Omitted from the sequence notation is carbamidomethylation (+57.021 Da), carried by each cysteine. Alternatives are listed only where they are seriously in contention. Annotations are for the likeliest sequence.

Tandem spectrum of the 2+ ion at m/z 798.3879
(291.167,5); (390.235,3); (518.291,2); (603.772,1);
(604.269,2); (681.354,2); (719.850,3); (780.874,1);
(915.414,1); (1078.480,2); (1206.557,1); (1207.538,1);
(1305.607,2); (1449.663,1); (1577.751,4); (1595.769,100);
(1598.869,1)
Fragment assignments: {"y3": 291.167, "y4": 390.235, "y5": 518.291, "y6": 681.354, "b9": 915.414, "b10": 1078.480, "b11^2": 603.772, "b12": 1305.607, "b14": 1449.663, "parent": 1595.769}
Leading candidate: SAGVDDDRVYQVSGK [90%]
Modifications: none | Elemental formula: C66H106N20O26 | Theoretical neutral mass: 1594.7587 Da | Share of listed intensity explained: 90% | Bonds covered: 5 of 14 | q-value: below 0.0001 | From protein: Chemotaxis motB protein (CCNA_01644, A0A0H3C8L1) | Location: 250-264 | Stretches of unproven order: S1-V9, S13-G14

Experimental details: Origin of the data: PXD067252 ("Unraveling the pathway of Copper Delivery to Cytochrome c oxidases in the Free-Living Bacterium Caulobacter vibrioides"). The specimen is from Caulobacter vibrioides NA1000. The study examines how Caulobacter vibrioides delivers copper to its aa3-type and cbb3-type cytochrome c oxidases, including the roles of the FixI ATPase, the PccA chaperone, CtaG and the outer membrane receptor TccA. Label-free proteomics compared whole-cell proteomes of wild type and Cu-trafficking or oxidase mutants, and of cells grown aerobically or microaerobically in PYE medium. Recorded for this sample: strain: NA1000; material: whole cells. The protease used was trypsin. Instrument used: timsTOF Pro.